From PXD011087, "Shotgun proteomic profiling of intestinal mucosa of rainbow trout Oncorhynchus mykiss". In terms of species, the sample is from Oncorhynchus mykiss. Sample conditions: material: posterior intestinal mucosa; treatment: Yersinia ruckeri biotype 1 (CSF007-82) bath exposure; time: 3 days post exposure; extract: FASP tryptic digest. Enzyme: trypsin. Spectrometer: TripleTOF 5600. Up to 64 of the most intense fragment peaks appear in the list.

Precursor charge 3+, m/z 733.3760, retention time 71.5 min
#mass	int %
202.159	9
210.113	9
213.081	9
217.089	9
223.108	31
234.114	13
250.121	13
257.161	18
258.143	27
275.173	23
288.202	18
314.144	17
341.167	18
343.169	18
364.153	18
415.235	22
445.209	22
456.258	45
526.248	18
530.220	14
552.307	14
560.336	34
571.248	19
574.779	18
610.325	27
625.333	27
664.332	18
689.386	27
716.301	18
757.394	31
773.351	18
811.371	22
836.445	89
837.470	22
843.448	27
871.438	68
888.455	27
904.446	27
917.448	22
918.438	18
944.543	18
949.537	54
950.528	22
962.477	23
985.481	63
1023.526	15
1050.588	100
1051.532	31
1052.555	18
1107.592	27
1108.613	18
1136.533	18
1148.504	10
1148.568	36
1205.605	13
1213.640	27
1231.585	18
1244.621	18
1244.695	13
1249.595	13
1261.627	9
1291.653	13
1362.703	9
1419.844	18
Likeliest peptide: GRELPGFNNYTLFESVVQK
Confidence: very high
Elemental formula: C100H152N26O30 | Explained intensity: 56% | Observed mass: 2197.106 Da
Assigned peaks: y2 +QK = 275.17, y5 +SVV = 560.34, y6 +E = 689.39, y7 +F = 836.45, y8 +L = 949.54, y9 +T = 1050.59, y10 +Y = 1213.64, b3 +GRE = 343.17, b4 +L = 456.26, b6 +PG = 610.33, b7 +F = 757.39, b8 +N = 871.44, b9 +N = 985.48, b10 +Y = 1148.57, b10++ = 574.78, b11 +T = 1249.60, b12 +L = 1362.70, b17++ = 962.48, y2-H2O = 257.16, y2-NH3 = 258.14, b11-H2O = 1231.59, b14-NH3++ = 811.37, b16-NH3++ = 904.45, a8 = 843.45, LPGF internal = 415.24